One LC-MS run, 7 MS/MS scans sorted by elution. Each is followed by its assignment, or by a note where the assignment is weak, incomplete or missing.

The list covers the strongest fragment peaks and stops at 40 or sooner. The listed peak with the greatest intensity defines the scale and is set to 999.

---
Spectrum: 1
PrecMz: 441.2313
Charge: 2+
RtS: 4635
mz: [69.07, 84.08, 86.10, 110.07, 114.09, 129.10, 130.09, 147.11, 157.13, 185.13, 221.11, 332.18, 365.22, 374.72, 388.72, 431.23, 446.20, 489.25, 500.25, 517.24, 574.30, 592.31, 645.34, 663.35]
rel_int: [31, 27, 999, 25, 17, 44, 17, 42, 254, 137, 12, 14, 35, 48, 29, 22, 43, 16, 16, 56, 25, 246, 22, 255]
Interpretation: ALGQM[+15.9949]AFK (30%)
Precursor neutral mass: 880.448 Da
Fragment matches:
mz,ion
147.11,y_1
365.22,y_3
185.13,b_2
517.24,b_5
129.10,y_1-H2O
130.09,y_1-NH3
157.13,a_2
489.25,a_5
84.08,K-NH3 immonium
86.10,L/I immonium

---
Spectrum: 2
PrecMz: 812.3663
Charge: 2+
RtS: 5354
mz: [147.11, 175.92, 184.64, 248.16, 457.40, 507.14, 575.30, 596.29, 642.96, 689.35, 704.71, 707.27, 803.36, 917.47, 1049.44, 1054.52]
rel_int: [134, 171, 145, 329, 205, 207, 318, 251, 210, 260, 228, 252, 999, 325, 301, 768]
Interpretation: ESSEHHLDNPTETK (99%)
Calculated monoisotopic mass: 1622.7172 Da | Mass error: +0.5 ppm | Matched intensity: 77% | Backbone bonds with an ion: 7 of 13 | Precursor neutral mass: 1622.718 Da
Fragment matches:
mz,ion
147.11,y_1
248.16,y_2
575.30,y_5
689.35,y_6
917.47,y_8
1054.52,y_9
596.29,y_10(2+)
707.27,b_6
1049.44,b_9
803.36,p-H2O(2+)

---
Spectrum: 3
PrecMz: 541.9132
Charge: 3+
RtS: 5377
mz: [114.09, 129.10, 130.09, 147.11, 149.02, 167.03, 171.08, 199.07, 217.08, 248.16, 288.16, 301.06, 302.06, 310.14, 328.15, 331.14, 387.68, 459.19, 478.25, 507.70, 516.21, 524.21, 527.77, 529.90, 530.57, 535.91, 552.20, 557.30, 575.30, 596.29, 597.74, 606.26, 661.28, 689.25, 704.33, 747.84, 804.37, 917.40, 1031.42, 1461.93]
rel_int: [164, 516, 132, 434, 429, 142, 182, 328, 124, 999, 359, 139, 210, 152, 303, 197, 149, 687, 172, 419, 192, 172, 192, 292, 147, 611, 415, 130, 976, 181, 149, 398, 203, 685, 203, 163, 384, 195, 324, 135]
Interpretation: ESSEHHLDNPTETK (99%)
Calculated monoisotopic mass: 1622.7172 Da | Mass error: +0.3 ppm | Matched intensity: 64% | Backbone bonds with an ion: 9 of 13 | Precursor neutral mass: 1622.718 Da
Fragment matches:
mz,ion
147.11,y_1
248.16,y_2
478.25,y_4
575.30,y_5
288.16,y_5(2+)
804.37,y_7
527.77,y_9(2+)
596.29,y_10(2+)
704.33,y_12(2+)
747.84,y_13(2+)
217.08,b_2
129.10,y_1-H2O
130.09,y_1-NH3
557.30,y_5-H2O
199.07,b_2-H2O
552.20,b_5-H2O
459.19,b_8-H2O(2+)
1031.42,b_9-H2O
516.21,b_9-H2O(2+)
535.91,p-H2O(3+)
310.14,PTE-H2O internal
328.15,PTE internal

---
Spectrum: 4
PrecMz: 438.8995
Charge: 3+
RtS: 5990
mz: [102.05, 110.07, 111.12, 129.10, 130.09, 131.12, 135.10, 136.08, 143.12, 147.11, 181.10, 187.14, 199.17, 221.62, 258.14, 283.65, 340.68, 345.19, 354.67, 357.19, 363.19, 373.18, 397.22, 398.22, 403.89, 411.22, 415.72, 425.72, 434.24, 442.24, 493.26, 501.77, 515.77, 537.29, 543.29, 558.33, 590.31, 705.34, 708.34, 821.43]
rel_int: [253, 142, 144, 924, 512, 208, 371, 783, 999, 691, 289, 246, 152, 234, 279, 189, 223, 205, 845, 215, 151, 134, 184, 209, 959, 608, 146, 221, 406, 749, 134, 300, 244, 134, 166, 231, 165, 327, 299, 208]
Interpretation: none found
Precursor neutral mass: 1313.677 Da

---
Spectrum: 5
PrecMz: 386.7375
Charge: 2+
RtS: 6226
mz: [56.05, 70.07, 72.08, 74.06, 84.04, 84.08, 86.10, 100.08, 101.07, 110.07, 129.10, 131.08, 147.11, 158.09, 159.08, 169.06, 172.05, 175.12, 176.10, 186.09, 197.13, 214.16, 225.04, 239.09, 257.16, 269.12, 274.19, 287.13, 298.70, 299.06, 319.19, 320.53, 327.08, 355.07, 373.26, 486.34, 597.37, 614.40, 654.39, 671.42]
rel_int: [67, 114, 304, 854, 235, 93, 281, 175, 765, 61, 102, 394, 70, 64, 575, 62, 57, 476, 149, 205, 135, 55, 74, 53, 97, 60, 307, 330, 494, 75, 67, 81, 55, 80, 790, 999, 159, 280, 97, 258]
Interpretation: TGQIVVR (98%)
Calculated monoisotopic mass: 771.4603 Da | Mass error: +0.2 ppm | Matched intensity: 78% | Backbone bonds with an ion: 6 of 6 | Organism: Helicobacter pylori | Precursor neutral mass: 771.460 Da
Fragment matches:
mz,ion
175.12,y_1
274.19,y_2
373.26,y_3
486.34,y_4
614.40,y_5
671.42,y_6
159.08,b_2
287.13,b_3
158.09,y_1-NH3
257.16,y_2-NH3
597.37,y_5-NH3
654.39,y_6-NH3
269.12,b_3-H2O
74.06,a_1
131.08,a_2
186.09,GQ internal
72.08,V immonium
84.04,Q-NH3 immonium
86.10,L/I immonium
101.07,Q immonium

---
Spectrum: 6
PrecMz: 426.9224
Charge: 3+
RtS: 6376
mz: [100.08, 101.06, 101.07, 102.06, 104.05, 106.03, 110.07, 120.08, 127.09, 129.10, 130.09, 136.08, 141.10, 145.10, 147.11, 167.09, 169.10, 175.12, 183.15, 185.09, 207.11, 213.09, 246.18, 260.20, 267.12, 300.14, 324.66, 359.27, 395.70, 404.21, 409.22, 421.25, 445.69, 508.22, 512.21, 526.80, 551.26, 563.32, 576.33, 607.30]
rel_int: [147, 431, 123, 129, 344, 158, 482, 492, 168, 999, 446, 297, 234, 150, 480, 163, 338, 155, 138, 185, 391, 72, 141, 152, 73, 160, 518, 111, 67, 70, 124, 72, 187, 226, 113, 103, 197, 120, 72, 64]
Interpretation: KVANEQHIVLK (80%)
Precursor neutral mass: 1277.745 Da
Fragment matches:
mz,ion
147.11,y_1
260.20,y_2
359.27,y_3
404.21,b_7(2+)
129.10,y_1-H2O
130.09,y_1-NH3
141.10,b_3-H2O(2+)
395.70,b_7-NH3(2+)
421.25,p-NH3(3+)
101.07,Q immonium
102.06,E immonium
110.07,H immonium

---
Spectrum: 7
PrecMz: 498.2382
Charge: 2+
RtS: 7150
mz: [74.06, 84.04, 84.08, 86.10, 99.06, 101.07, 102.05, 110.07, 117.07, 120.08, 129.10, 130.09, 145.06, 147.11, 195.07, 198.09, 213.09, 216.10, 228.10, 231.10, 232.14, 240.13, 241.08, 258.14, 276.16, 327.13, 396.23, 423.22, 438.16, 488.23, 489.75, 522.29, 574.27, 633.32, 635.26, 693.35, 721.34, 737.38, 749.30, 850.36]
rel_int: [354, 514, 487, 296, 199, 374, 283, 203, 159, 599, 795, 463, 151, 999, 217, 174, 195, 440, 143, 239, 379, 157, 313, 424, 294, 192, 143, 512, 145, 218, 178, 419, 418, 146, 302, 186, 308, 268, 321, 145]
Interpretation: EESQVFEK (95%)
Calculated monoisotopic mass: 994.4607 Da | Mass error: +1.1 ppm | Matched intensity: 56% | Backbone bonds with an ion: 5 of 7 | Organism: Helicobacter pylori | Precursor neutral mass: 994.462 Da
Fragment matches:
mz,ion
147.11,y_1
276.16,y_2
423.22,y_3
522.29,y_4
737.38,y_6
129.10,y_1-H2O
130.09,y_1-NH3
258.14,y_2-H2O
633.32,y_5-NH3
241.08,b_2-H2O
102.05,a_1
231.10,a_2
84.04,E-H2O immonium
84.08,K-NH3 immonium
101.07,Q immonium
120.08,F immonium

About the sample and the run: Sample conditions: organism: Helicobacter pylori. Proteolysis was carried out with trypsin.